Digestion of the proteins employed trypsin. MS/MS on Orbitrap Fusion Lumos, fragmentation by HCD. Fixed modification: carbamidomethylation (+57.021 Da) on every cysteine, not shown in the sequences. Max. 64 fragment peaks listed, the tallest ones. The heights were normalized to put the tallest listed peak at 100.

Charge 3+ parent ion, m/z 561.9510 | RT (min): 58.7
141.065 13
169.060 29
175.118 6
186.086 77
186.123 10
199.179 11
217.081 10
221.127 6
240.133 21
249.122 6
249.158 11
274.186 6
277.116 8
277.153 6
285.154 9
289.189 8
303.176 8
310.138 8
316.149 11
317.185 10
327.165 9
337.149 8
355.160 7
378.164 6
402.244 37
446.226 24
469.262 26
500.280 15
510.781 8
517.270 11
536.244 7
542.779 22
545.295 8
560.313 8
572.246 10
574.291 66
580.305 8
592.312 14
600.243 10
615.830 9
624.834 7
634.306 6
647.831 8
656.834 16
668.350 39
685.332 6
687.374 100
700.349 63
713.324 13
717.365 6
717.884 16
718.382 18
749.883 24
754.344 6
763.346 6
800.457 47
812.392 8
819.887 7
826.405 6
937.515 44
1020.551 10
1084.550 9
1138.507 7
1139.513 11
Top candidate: ANVSQ(deam)VM(ox)HIIGDVAGR, probability 98%
Mods: deamidation on Q5 and oxidation on M7
Monoisotopic mass: 1682.8410 Da
Mass error: -5.8 ppm
Backbone bonds with an ion: 13 of 15
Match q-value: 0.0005
Residues the ladder does not order: A1-N2, A14-G15
Interpreted peaks: 169.060: b2-NH3, 175.118: y1, 186.086: b2, 217.081: int(SQ(deam)), 285.154: b3, 303.176: y3, 316.149: int(VSQ(deam)), 355.160: b4-NH3, 402.244: y4, 469.262: y9 2+, 510.781: y10-CH4SO 2+, 517.270: y5, 542.779: y10 2+, 560.313: y11-CH4SO 2+, 574.291: y6, 592.312: y11 2+, 624.834: y12-CH4SO 2+, 647.831: y12-H2O 2+, 656.834: y12 2+, 668.350: y13-CH4SO 2+, 687.374: y7, 700.349: y13 2+, 717.884: y14-CH4SO 2+, 718.382: y14-CH4SO 2+ M+1, 749.883: y14 2+, 800.457: y8, 937.515: y9, 1020.551: y10-CH4SO, 1084.550: y10